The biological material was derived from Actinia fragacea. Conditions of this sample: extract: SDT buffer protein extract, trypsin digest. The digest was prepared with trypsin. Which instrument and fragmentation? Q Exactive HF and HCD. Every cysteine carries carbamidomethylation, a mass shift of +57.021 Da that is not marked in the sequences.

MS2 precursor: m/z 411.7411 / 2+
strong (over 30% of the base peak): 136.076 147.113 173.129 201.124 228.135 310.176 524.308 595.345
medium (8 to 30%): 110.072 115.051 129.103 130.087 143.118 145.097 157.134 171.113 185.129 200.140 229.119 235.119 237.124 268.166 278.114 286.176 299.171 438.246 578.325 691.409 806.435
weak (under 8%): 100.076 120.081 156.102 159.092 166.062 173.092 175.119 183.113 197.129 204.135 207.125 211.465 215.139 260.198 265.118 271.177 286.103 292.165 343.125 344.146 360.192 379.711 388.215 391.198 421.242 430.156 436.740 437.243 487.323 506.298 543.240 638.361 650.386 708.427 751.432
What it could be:
* GGLAITYK (0.95)
Chemical formula: C38H63N9O11; Calculated monoisotopic mass: 821.4647 Da; Share of listed intensity explained: 60%; Bond coverage: 5 of 7; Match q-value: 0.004; Protein: glutamate carboxypeptidase II (LOC116305801, A0A6P8IWW8); Protein positions: 333-340; Order not fixed by the main ion series: I5-T6
Labelled peaks: 147.113 y1 +K; 310.176 y2 +Y; 524.308 y4 +IT; 595.345 y5 +A; 708.427 y6 +L; 115.051 b2 +GG; 228.135 b3 +L; 299.171 b4 +A; 129.103 y1-H2O; 130.087 y1-NH3; 292.165 y2-H2O; 506.298 y4-H2O; 691.409 y6-NH3; 200.140 a3; 271.177 a4; 143.118 int. GL-CO; 157.134 int. LA-CO; 171.113 int. GL; 185.129 int. LA; 197.129 int. IT-H2O; 215.139 int. IT; 237.124 int. TY-CO; 265.118 int. TY; 268.166 int. AIT-H2O; 286.176 int. AIT; 136.076 imm Y